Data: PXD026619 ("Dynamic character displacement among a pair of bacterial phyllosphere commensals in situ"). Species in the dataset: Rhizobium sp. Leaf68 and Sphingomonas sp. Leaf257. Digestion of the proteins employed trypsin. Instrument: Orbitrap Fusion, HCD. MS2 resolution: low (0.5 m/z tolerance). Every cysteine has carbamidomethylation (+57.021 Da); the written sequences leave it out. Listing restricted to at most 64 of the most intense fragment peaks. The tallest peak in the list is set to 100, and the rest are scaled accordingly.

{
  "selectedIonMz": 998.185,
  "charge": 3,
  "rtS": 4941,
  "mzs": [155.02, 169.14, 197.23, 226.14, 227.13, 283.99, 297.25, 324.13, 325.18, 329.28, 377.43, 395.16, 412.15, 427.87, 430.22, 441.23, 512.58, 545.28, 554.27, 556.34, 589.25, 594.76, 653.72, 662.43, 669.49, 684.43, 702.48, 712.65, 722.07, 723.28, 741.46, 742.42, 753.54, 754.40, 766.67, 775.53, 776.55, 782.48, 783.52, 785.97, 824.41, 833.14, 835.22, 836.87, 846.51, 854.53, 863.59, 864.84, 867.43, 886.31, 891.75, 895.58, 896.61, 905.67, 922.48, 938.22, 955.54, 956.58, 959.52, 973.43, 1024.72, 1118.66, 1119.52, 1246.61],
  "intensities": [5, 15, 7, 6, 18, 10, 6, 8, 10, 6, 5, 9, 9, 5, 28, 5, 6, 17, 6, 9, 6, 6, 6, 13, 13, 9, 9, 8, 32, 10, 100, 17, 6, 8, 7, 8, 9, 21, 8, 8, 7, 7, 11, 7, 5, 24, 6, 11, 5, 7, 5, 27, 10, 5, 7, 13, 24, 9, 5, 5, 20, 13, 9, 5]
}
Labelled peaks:
329.28 → y3+
427.87 → y8++
430.22 → y4+
441.23 → b4+
545.28 → y5+
556.34 → b5+
669.49 → b6+
722.07 → y14++
741.46 → y7+
742.42 → y7+ isotope
782.48 → b7+
783.52 → b7+ isotope
824.41 → b15++
835.22 → y16++
854.53 → y8+
863.59 → y17++
895.58 → b8+
896.61 → b8+ isotope
938.22 → b18++
955.54 → y9+
956.58 → y9+ isotope
1024.72 → b9+
1118.66 → y10+
1119.52 → y10+ isotope
1246.61 → y12+
Assignment: VGQRDILLEDQGPEPVGAYTLPVDTGPR
Estimated confidence: confident, 99%
Modified residues: none
Explained intensity: 59%
Bond coverage: 18 of 27
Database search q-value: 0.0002
From protein: BamA/TamA family outer membrane protein (N4G62_08230, A0ABU5LQK2)
Location: 306-333